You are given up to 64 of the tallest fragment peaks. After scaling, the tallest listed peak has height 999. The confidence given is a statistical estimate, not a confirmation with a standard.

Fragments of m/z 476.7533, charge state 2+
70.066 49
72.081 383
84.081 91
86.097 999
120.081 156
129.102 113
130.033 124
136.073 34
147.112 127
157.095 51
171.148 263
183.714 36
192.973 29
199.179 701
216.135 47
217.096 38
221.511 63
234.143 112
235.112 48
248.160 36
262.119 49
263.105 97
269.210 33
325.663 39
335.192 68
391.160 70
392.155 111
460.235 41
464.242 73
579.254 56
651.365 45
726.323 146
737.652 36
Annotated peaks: 84.081 imm K-17, 86.097 imm L/I, 120.081 imm F, 129.102 y1-18, 147.112 y1, 199.179 a2, 216.135 y2-18, 234.143 y2, 335.192 y3, 464.242 y4, 579.254 y5, 726.323 y6
Match: LIFDETSK
Posterior probability: 0.99
PTMs: none | Molecular formula: C43H69N9O15 | Monoisotopic mass: 951.4913 Da | Precursor mass error: +0.8 ppm | Backbone bonds with an ion: 6 of 7 | Source protein: Serine/threonine-protein kinase StkP (stkP, Q04J43) | Organism: Streptococcus pneumoniae | Measured neutral mass: 951.492 Da | Stretches of unproven order: none

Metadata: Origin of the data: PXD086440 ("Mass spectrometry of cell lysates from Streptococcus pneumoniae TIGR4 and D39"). The study covers Streptococcus pneumoniae TIGR4 and Streptococcus pneumoniae D39. Digestion of the proteins employed trypsin. MS instrument: Q Exactive HF.